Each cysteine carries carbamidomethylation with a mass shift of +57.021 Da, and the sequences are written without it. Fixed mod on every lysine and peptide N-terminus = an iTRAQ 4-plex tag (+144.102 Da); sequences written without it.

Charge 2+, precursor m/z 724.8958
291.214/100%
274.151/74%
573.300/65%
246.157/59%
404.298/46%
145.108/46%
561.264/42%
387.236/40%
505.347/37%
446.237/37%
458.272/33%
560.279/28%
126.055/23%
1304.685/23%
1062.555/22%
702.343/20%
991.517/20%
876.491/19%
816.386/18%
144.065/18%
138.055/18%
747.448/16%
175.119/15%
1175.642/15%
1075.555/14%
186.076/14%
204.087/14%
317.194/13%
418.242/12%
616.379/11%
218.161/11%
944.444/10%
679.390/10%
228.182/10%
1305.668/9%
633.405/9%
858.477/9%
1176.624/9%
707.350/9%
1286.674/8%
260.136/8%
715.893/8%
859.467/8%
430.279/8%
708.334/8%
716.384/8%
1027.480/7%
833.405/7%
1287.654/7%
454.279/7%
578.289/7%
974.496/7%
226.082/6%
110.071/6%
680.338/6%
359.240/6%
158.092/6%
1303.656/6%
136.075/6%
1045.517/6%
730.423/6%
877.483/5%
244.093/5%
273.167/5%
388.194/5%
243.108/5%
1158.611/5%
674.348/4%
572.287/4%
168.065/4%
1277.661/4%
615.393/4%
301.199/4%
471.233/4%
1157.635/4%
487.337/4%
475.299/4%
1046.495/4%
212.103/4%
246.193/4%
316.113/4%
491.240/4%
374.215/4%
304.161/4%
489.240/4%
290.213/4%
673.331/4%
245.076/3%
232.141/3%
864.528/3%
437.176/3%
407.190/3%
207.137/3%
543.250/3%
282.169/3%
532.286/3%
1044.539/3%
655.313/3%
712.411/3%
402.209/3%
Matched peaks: 291.214 (y1) | 274.151 (b1) | 573.300 (b4) | 246.157 (a1) | 404.298 (y2) | 145.108 (whole tag) | 387.236 (b2) | 505.347 (y3) | 458.272 (b3) | 1062.555 (y8) | 702.343 (b5) | 991.517 (y7) | 876.491 (y6) | 816.386 (b6) | 747.448 (y5) | 1175.642 (y9) | 616.379 (y4-NH3) | 944.444 (b7) | 633.405 (y4) | 858.477 (y6-H2O) | 715.893 (parent-H2O(2+)) | 859.467 (y6-NH3) | 430.279 (a3) | 716.384 (parent-NH3(2+)) | 1027.480 (b8-H2O) | 974.496 (y7-NH3) | 226.082 (internal EN-H2O) | 359.240 (a2) | 730.423 (y5-NH3) | 244.093 (internal EN) | 243.108 (internal NQ) | 1158.611 (y9-NH3) | 674.348 (a5) | 615.393 (y4-H2O) | 1157.635 (y9-H2O) | 487.337 (y3-H2O) | 316.113 (internal ADE) | 245.076 (internal DE) | 1044.539 (y8-H2O)
Rank 1: ELADENQTLK (99%)
Modified residues: only the fixed ones; Formula: C56[13C]6H105N15[15N]2O22; Matched intensity: 60%; Bonds covered: 9 of 9; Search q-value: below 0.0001; Protein's organism: Mus musculus; Measured neutral mass: 1447.777 Da; Order taken from the database: none

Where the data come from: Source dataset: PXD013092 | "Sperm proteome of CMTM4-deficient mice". The sample is from Mus musculus. Cmtm4 knockout mice made by CRISPR-Cas9 show male infertility. Sperm proteins from pooled knockout and wild-type mice were compared by iTRAQ-labelled quantitative proteomics. The sample: material: sperm; itraq mix: Cmtm4 knockout and wild type. Cleavage enzyme: trypsin. Instrument = Q Exactive.